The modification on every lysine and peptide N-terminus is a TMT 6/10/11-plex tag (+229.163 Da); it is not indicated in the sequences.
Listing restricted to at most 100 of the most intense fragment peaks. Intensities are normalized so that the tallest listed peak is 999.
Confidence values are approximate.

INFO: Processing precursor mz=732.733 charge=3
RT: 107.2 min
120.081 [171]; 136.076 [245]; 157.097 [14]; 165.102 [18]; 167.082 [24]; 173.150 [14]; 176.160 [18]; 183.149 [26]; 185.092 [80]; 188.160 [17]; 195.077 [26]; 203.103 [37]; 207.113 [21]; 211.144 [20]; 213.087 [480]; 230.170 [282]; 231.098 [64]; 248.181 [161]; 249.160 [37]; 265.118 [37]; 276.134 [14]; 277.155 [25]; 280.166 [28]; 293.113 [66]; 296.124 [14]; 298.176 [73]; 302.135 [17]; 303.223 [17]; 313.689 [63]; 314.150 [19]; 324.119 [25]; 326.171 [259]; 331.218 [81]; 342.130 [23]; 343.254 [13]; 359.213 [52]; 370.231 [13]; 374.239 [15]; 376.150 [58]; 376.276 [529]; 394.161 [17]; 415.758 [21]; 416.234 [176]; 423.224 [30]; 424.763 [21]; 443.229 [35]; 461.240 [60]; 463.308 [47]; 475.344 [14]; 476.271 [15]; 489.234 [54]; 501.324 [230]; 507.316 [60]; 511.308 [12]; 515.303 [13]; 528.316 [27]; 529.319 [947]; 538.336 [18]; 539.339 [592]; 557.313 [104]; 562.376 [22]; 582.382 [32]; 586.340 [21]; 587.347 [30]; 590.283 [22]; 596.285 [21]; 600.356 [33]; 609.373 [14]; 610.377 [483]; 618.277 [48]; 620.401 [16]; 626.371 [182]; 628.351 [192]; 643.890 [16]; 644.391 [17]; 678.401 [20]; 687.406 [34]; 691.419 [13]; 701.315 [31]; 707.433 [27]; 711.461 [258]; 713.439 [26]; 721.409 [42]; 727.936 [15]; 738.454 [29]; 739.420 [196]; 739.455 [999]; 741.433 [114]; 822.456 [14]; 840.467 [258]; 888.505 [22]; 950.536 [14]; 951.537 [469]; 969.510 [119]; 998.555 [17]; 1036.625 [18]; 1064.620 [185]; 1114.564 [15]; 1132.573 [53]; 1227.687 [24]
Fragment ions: 376.276: y1 +K; 539.339: y2 +Y; 610.377: y3 +A; 739.420: y4 +E; 840.467: y5 +T; 969.510: y6 +E; 1132.573: y7 +Y; 359.213: b1 +E; 416.234: b2 +G; 529.319: b3 +I; 626.371: b4 +P; 739.455: b5 +I; 951.537: b7 +PD; 1064.620: b8 +L; 1227.687: b9 +Y; 721.409: y4-H2O; 822.456: y5-H2O; 1114.564: y7-H2O; 511.308: b3-H2O; 331.218: a1; 501.324: a3; 711.461: a5; 1036.625: a8; 183.149: int. IP-CO; 185.092: int. PD-CO; 203.103: int. ET-CO; 211.144: int. IP; 213.087: int. PD; 231.098: int. ET; 249.160: int. LY-CO; 265.118: int. YE-CO; 277.155: int. LY; 293.113: int. YE; 302.135: int. TEA; 326.171: int. IPD; 376.150: int. YET-H2O; 394.161: int. YET; 423.224: int. PIPD; 489.234: int. PDLY; 618.277: int. PDLYE; 136.076: Y immonium; 230.170: intact tag
Top candidate: EGIPIPDLYETEAYK - 99%
Modifications: only the fixed ones | Calculated mass: 2195.1767 Da | Share of listed intensity explained: 79% | Backbone bonds with an ion: 13 of 14 | Protein: SD01848p (CPT2, Q8MQY1) | Neutral mass: 2195.177 Da | Residues the ladder does not order: P6-D7

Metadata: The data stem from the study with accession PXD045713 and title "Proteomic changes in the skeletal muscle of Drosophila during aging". Material from Drosophila melanogaster was analysed. Conditions of this sample: run type: fraction series; strain: w1118; material: thorax (skeletal muscle), male; mixed conditions: age 1 week and 8 weeks; fraction: 13. Digested with trypsin. Precursors were fragmented using HCD; instrument: Orbitrap Fusion.